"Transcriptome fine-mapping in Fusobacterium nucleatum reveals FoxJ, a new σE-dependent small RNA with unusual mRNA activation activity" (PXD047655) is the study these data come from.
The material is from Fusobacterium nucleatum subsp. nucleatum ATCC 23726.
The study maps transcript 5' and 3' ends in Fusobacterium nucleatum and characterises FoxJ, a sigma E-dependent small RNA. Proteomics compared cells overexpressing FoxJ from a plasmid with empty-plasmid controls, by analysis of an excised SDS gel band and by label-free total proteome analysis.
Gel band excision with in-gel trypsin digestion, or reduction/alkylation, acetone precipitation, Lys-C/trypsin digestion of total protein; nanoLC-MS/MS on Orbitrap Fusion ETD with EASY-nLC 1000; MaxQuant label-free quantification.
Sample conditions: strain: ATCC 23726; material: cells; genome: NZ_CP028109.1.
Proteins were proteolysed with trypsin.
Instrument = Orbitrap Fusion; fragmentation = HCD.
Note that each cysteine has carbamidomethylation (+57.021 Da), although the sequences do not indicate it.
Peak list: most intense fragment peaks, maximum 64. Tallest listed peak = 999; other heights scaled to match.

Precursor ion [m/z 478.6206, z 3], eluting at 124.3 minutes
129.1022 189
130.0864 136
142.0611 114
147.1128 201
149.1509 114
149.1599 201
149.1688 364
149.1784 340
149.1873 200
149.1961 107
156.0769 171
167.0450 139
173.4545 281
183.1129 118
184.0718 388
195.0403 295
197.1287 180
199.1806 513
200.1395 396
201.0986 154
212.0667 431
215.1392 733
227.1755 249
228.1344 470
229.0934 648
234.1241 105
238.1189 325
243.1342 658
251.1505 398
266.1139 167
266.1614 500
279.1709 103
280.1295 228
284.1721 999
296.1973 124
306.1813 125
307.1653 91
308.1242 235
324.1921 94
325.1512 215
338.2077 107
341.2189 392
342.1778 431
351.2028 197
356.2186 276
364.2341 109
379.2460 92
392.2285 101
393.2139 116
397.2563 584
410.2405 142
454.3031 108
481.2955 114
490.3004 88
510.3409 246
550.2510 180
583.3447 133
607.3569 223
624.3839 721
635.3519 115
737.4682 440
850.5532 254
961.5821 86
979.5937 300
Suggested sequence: NNLIELLNILHK, confident
Modified residues: none; Share of listed intensity explained: 47%; Cleavages seen: 10 of 11; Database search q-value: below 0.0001; Protein match: Tetratricopeptide repeat protein (HMPREF0397_1350, D5RDR5); Location: 3-14; Organism: Fusobacterium nucleatum; Order not shown by the fragments: none
Assignments: y2 = 284.1721, y5 = 624.3839, b2 = 229.0934, y3 = 397.2563, y2-H2O = 266.1614, y6 = 737.4682, b2-NH3 = 212.0667, b3 = 342.1778, internal NLI = 341.2189, y8 = 979.5937, internal LIE = 356.2186, y7 = 850.5532, y4 = 510.3409, y5-NH3 = 607.3569, b3-NH3 = 325.1512, y1 = 147.1128, y1-H2O = 129.1022, a2 = 201.0986, y1-NH3 = 130.0864, y8-H2O²⁺ = 481.2955, internal ILH = 364.2341, internal LLNI = 454.3031, internal LIE-H2O = 338.2077, y3-H2O = 379.2460, y8²⁺ = 490.3004, y8-H2O = 961.5821